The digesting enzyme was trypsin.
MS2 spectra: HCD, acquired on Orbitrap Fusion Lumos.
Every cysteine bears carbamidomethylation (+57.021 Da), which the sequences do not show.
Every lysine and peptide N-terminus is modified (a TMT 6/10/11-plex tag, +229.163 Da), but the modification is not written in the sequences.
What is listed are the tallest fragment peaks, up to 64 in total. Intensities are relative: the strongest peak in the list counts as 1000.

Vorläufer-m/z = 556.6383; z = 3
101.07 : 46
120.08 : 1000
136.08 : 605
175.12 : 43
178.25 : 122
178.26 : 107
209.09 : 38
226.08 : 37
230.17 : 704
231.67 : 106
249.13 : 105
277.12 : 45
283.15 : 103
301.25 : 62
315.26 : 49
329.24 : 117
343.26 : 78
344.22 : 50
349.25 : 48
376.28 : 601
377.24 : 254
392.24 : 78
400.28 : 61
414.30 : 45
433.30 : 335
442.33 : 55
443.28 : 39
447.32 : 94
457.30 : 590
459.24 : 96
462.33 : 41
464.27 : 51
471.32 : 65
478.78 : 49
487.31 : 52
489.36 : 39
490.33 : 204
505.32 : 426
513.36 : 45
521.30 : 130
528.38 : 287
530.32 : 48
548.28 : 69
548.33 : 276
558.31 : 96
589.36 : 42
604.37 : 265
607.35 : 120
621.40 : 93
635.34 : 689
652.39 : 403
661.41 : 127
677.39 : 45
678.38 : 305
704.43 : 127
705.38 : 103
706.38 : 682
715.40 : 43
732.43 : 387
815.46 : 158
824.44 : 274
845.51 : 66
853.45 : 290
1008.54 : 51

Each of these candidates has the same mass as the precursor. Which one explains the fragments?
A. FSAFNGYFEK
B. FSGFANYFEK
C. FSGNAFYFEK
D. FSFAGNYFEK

C. The matched b and y ions number 7 for A, 8 for B, 10 for C and 7 for D.

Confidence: very strong
Marked peaks: imm(F) at 120.08; tag ion at 230.17; b4 at 635.34; b5 at 706.38; imm(Y) at 136.08; y1 at 376.28; y2 at 505.32; y3 at 652.39; a5 at 678.38; b6 at 853.45; b1 at 377.24; y4 at 815.46; b3 at 521.30; a4 at 607.35; y2-H2O at 487.31; b2 at 464.27; a1 at 349.25; internal FE at 277.12